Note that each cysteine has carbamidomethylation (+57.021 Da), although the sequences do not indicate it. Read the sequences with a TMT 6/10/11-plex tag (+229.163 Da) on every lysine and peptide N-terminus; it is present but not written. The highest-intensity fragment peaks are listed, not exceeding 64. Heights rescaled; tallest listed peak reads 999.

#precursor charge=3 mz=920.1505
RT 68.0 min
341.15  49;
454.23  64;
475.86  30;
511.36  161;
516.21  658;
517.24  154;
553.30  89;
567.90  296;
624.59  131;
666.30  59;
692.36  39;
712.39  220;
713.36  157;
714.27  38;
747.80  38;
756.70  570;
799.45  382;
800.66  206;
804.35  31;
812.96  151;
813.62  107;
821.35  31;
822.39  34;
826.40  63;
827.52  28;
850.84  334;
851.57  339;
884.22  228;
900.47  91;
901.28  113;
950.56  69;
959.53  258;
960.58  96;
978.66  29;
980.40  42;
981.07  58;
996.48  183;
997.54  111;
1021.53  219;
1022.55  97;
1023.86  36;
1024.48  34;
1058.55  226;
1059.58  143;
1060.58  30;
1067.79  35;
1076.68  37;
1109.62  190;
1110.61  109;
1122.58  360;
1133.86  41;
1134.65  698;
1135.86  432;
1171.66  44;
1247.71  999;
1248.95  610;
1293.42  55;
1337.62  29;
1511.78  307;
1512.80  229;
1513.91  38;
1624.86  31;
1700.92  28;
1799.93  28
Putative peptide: FSLDEEAILPDQIVCSPVPMLR
Estimated probability: 0.99
Elemental formula: C120[13C]4H201N28[15N]O37S2; Error: +0.5 ppm; Intensity explained: 66%; Bond coverage: 12 of 21; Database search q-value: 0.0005; Protein: 5'-3' exoribonuclease 2 (XRN2, Q9H0D6); Protein positions: 722-743; Organism: Homo sapiens; Stretches of unproven order: F1-D4, P10-Q12, P17-V18, P19-R22
Fragment annotation: b6(2+) 475.86 | b7(2+) 511.36 | y4 516.21 | y4 13C 517.24 | b8(2+) 567.90 | b9(2+) 624.59 | b4 692.36 | y6 712.39 | y13(2+) 756.70 | y7 799.45 | y14(2+) 812.96 | b5 821.35 | b13(2+) 850.84 | b14(2+) 900.47 | b6 950.56 | y8 959.53 | y8 13C 960.58 | b15(2+) 980.40 | b7 1021.53 | b7 13C 1022.55 | y9 1058.55 | y9 13C 1059.58 | b18(2+) 1122.58 | b8 1134.65 | y10 1171.66 | b9 1247.71 | y13 1511.78 | y13 13C 1512.80 | y14 1624.86 | b13 1700.92 | b14 1799.93

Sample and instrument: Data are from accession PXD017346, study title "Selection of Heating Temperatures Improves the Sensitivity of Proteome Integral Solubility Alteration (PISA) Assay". The sample was obtained from Homo sapiens. Sample details: material: cell line lysate. Proteins were cut into peptides with trypsin. The measurements used Orbitrap Fusion as the mass spectrometer and CID for fragmentation. Fragment masses are of low resolution, good to about 0.5 m/z.